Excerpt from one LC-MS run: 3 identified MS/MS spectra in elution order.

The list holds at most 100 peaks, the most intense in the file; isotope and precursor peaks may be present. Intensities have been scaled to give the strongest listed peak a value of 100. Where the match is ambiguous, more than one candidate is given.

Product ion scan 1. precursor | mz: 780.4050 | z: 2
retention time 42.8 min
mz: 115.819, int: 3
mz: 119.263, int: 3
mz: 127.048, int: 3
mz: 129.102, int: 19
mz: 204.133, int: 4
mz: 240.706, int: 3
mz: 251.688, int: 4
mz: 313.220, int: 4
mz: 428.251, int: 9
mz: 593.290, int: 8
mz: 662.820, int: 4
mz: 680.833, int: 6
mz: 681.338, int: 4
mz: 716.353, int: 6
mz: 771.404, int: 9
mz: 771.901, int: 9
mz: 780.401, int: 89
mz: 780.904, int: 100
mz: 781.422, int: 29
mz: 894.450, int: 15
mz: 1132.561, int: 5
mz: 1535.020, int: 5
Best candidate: KALDTHSTISTGGSGK
ID confidence: probable, 90%
PTMs: none
Observed mass: 1558.795 Da
Marked peaks:
mz,ion
780.904,p^2+ isotope
780.401,p^2+
129.102,y_1-H2O
894.450,y_10
771.404,p-H2O^2+
771.901,p-H2O^2+ isotope
428.251,b_4
593.290,y_7
680.833,y_14^2+
716.353,y_15^2+
1132.561,y_12
681.338,y_14^2+ isotope
204.133,y_2
313.220,b_3

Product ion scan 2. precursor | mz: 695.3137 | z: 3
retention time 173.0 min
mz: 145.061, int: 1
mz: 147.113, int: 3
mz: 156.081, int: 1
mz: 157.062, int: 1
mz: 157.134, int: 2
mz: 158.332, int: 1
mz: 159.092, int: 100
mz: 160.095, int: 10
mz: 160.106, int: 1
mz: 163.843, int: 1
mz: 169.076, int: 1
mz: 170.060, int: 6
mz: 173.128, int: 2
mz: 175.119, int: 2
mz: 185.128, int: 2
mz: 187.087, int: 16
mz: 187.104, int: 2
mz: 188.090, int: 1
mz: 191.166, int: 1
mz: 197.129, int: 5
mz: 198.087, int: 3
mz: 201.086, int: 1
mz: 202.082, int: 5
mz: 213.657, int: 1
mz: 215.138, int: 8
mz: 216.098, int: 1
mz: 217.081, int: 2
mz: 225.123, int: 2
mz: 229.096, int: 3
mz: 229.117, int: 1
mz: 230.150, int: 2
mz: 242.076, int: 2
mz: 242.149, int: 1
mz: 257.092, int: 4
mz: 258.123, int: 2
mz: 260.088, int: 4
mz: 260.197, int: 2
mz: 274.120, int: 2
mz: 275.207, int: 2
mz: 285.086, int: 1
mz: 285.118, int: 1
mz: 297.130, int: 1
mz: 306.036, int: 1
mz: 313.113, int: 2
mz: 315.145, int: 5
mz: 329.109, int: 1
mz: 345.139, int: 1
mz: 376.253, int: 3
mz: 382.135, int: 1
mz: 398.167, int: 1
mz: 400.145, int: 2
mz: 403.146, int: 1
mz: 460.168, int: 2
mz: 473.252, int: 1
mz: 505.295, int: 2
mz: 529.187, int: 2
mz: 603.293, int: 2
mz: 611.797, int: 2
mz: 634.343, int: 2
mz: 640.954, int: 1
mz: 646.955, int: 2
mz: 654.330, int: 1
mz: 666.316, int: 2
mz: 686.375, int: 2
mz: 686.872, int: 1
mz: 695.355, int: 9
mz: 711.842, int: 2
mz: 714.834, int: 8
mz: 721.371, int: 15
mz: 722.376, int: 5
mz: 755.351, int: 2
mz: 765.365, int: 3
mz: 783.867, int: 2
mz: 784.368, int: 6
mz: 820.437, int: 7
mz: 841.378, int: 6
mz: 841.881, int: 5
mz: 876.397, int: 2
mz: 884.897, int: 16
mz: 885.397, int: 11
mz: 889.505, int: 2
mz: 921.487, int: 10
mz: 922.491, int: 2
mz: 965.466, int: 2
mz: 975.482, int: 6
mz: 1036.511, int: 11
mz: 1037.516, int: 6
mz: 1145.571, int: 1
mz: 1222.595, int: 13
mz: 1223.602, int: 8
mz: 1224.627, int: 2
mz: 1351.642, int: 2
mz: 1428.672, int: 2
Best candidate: GAWSDGSAEWDTVSEETKK selected as M+1
ID confidence: probable, 90%
PTMs: none
Observed mass: 2082.919 Da (M+1 peak)
Marked peaks:
mz,ion
159.092,imm W
884.897,y_16^2+
721.371,y_6
1222.595,y_10
1036.511,y_9
885.397,y_16^2+ isotope
160.095,imm W isotope
921.487,y_8
1223.602,y_10 isotope
820.437,y_7
1037.516,y_9 isotope
784.368,y_14^2+ isotope
841.378,y_15^2+
722.376,y_6 isotope
315.145,b_3
841.881,y_15^2+ isotope
260.088,SDG internal
147.113,y_1
198.087,GSA-H2O internal
376.253,y_3
922.491,y_8 isotope
505.295,y_4
711.842,y_12^2+
783.867,y_14^2+
230.150,TK internal
1351.642,y_11
611.797,y_10^2+
258.123,AW internal
634.343,y_5
217.081,DT internal
242.076,SDG-H2O internal
274.120,WS internal
275.207,y_2
755.351,y_13^2+
603.293,y_10-NH3^2+
216.098,GSA internal
345.139,GSAE internal
297.130,b_3-H2O
145.061,GS internal
201.086,AE internal

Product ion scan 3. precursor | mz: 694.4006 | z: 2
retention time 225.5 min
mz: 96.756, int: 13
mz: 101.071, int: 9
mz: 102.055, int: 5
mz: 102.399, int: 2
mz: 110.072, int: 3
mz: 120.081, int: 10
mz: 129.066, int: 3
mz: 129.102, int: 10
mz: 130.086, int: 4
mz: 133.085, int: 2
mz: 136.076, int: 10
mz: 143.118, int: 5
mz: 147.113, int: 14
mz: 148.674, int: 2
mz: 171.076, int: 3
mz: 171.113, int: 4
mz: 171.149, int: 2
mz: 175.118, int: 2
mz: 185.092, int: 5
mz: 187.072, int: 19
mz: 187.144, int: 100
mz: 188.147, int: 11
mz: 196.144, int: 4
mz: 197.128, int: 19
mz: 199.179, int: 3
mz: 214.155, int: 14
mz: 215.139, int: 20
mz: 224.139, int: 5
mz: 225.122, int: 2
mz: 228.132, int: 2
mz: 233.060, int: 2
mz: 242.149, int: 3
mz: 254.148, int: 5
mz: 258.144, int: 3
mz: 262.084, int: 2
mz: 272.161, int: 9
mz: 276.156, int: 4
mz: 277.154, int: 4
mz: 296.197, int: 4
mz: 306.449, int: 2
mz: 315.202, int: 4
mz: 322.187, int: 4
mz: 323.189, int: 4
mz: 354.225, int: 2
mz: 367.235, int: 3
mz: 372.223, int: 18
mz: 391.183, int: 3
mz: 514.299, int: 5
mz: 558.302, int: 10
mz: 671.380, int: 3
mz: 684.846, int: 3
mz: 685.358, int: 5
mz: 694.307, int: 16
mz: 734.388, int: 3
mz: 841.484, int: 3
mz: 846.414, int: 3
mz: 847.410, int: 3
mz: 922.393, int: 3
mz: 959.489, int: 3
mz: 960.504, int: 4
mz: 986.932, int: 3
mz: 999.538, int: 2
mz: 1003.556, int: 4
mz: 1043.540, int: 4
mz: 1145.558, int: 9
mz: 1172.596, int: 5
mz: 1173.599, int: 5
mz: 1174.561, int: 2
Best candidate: AVTIGLVGYPNVGK
ID confidence: probable, 90%
PTMs: none
Observed mass: 1386.787 Da
Marked peaks:
mz,ion
147.113,y_1
129.102,y_1-H2O
136.076,imm Y
272.161,b_3
143.118,a_2
254.148,b_3-H2O
514.299,y_5
130.086,y_1-NH3
1003.556,y_10
171.113,b_2
367.235,b_4-H2O
734.388,y_7
Likely co-fragmented peptide: TIESDGLLWGPAK [z=2] - b_2 215.139, y_3 315.202, y_4 372.223, y_5 558.302, y_11 1172.596

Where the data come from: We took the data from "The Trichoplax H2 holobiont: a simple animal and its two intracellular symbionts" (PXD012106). Origin (species): Trichoplax sp. H2. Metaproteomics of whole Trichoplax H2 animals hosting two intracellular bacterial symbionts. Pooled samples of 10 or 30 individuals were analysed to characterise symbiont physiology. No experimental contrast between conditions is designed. Sample conditions: material: whole animals. Protease used: trypsin. Measured on Q Exactive (HCD).